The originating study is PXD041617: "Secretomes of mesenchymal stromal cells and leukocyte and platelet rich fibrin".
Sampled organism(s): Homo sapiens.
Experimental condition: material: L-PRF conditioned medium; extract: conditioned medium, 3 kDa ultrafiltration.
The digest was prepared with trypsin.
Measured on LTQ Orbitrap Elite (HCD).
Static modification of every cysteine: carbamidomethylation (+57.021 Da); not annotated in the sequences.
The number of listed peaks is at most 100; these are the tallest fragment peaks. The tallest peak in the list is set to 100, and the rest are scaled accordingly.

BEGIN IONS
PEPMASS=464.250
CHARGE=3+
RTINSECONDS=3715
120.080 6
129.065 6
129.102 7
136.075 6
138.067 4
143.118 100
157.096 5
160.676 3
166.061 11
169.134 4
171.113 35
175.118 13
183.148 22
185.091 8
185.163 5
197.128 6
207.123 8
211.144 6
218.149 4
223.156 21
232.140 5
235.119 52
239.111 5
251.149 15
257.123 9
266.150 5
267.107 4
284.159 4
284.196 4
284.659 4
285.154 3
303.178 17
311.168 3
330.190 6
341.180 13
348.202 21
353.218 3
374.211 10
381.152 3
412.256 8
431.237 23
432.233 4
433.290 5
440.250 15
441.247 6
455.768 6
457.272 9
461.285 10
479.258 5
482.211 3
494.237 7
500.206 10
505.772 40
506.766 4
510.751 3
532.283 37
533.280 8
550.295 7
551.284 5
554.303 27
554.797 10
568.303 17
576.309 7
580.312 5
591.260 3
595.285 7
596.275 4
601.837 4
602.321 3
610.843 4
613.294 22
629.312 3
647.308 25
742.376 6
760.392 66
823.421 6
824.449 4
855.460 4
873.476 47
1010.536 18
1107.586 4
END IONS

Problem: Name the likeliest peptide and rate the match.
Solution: SPVGVQPILNEHT
Conf.: secure, 99%
Alternative assignments: none close

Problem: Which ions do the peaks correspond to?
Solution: 129.07 y2++; 157.10 a2; 185.09 b2; 239.11 y2-H2O; 257.12 y2; 266.15 b3-H2O; 284.16 b3; 341.18 b4; 412.26 a5; 440.25 b5; 500.21 y4; 550.30 b6-H2O; 551.28 b6-NH3; 554.30 y10++; 568.30 b6; 595.29 y5-H2O; 596.28 y5-NH3; 613.29 y5; 823.42 y7; 1107.59 y10

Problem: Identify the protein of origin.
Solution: Haptoglobin (HP, P00738), residues 326 to 338 (not unique: other genes encoding it, 1).